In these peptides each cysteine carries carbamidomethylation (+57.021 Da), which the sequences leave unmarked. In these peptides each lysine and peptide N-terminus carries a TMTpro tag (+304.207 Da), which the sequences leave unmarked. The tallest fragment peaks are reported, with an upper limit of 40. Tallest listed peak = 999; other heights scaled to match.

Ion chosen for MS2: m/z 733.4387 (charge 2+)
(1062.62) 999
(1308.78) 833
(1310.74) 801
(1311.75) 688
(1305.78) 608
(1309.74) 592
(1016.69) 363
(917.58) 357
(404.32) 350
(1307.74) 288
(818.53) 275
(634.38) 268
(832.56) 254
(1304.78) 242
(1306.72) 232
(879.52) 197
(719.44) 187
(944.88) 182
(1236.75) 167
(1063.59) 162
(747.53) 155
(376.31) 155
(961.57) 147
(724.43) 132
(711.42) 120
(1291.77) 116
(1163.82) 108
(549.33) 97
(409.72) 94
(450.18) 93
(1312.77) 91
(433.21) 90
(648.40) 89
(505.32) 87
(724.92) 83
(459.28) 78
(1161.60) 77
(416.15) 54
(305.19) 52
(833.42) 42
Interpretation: VTEIAVVFQR
P(correct): 99%
Formula: C61[13C]7H113N15[15N]2O18
Share of listed intensity explained: 46%
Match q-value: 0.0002
Measured neutral mass: 1464.863 Da
Order not shown by the fragments: none
Fragment assignments:
(1062.62) 999 y9
(1308.78) 833 ?
(1310.74) 801 ?
(1311.75) 688 ?
(1305.78) 608 ?
(1309.74) 592 ?
(1016.69) 363 b7
(917.58) 357 b6
(404.32) 350 b1
(1307.74) 288 ?
(818.53) 275 b5
(634.38) 268 b3
(832.56) 254 y7
(1304.78) 242 ?
(1306.72) 232 ?
(879.52) 197 ?
(719.44) 187 y6
(944.88) 182 ?
(1236.75) 167 ?
(1063.59) 162 y9 isotope
(747.53) 155 b4
(376.31) 155 a1
(961.57) 147 y8
(724.43) 132 precursor-H2O^2+
(711.42) 120 ?
(1291.77) 116 b9
(1163.82) 108 b8
(549.33) 97 y4
(409.72) 94 ?
(450.18) 93 y3
(1312.77) 91 ?
(433.21) 90 y3-NH3
(648.40) 89 y5
(505.32) 87 b2
(724.92) 83 ?
(459.28) 78 b6^2+
(1161.60) 77 ?
(416.15) 54 ?
(305.19) 52 ?
(833.42) 42 y7 isotope

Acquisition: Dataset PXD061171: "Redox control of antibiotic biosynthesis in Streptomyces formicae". Origin (species): Streptomyces formicae. Conditions of this sample: material: whole-cell biomass; medium: SFM agar; time: 5 days growth. Protease for the digest: trypsin. Instrument used: Orbitrap Eclipse. Fragmentation used: CID. MS2 resolution: low (0.5 m/z tolerance).